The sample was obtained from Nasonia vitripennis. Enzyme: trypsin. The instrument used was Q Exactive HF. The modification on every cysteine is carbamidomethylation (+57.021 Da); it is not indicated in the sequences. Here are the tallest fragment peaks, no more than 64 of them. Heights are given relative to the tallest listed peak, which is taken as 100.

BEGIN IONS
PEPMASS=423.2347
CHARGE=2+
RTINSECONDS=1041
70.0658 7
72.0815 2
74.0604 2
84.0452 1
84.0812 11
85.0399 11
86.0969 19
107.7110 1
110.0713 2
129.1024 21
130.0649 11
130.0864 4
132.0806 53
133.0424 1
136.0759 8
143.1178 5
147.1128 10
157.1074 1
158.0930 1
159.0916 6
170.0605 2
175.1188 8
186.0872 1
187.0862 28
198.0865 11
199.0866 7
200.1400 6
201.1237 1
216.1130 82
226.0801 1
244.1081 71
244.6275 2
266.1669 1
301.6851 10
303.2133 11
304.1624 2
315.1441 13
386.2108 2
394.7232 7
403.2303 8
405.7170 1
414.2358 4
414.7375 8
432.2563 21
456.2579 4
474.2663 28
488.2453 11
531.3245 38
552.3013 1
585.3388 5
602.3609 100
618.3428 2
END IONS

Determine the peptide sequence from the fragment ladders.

The uncharged mass of the precursor at m/z 423.2347 (2+) is 844.455 Da.

y ions, from the C-terminus, starting at water plus a proton (19.018):
y1 147.1128: +128.0950 = K
y2 303.2133: +156.1005 = R
y3 432.2563: +129.0430 = E
y4 531.3245: +99.0682 = V
y5 602.3609: +71.0364 = A
Subtracting the last y ion from MH+: 243.10 = a gap, perhaps D + Q, or E + N, or G + W

Reading the b ions from the N-terminus, with a proton (1.007) as the start:
b2 244.1081: +243.1008 = a gap, perhaps D + Q, or E + N, or G + W
b3 315.1441: +71.0360 = A

These steps get as far as [243.1008]AVERK, leaving the gaps open.

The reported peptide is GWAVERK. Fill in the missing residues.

The gap of 243.1008 is GW, calculated 243.101.
Total: 844.456 Da calculated, 844.455 Da from the precursor.

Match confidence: confident
Matched peaks:
- y5, 602.3609
- a2, 216.1130
- b2, 244.1081
- y4, 531.3245
- y1-H2O, 129.1024
- y3, 432.2563
- b3, 315.1441
- imm. K-NH3, 84.0812
- y2, 303.2133
- y5++, 301.6851
- y1, 147.1128
- y6++, 394.7232
- imm. W, 159.0916
- y5-NH3, 585.3388
- y1-NH3, 130.0864
- AVER internal, 456.2579
- imm. V, 72.0815
- y6-NH3++, 386.2108
- y4++, 266.1669
- imm. E-H2O, 84.0452